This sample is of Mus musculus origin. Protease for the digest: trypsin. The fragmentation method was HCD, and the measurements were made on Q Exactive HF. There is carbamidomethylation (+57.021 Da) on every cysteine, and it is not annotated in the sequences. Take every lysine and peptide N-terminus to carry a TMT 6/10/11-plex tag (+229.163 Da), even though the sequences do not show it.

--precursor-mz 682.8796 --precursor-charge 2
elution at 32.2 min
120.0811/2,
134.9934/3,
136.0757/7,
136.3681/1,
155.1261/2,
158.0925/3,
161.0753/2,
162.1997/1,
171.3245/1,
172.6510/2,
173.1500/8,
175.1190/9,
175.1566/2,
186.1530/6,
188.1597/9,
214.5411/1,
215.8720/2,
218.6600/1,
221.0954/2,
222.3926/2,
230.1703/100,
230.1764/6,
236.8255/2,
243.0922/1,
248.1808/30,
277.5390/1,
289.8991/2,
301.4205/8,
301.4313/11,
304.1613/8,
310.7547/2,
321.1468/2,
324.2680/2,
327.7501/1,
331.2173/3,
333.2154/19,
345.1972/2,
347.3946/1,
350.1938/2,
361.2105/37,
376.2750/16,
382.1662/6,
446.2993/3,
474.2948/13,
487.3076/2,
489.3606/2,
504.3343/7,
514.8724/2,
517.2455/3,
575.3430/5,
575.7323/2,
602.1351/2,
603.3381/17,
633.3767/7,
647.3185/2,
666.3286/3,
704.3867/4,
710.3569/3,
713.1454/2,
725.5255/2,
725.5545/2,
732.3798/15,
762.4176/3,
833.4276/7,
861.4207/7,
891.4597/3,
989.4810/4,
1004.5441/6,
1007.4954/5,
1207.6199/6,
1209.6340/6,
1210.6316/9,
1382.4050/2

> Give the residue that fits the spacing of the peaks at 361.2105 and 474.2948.
For a gap of 113.0843, the match is leucine or isoleucine (L/I), with residue mass 113.0841.

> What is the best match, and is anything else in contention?
MIEEEQK, probability 99%

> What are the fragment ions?
y1 (376.2750) | y2 (504.3343) | y3 (633.3767) | y4 (762.4176) | y5 (891.4597) | y6 (1004.5441) | b1 (361.2105) | b2 (474.2948) | b3 (603.3381) | b4 (732.3798) | b5 (861.4207) | b6 (989.4810) | y2-NH3 (487.3076) | a1 (333.2154) | a2 (446.2993) | a3 (575.3430) | a4 (704.3867) | a5 (833.4276) | cleaved tag (230.1703)

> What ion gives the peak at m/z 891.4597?
m/z: 891.4597 | Ion: y5 | Description: the last 5 residues (EEEQK), charge 1+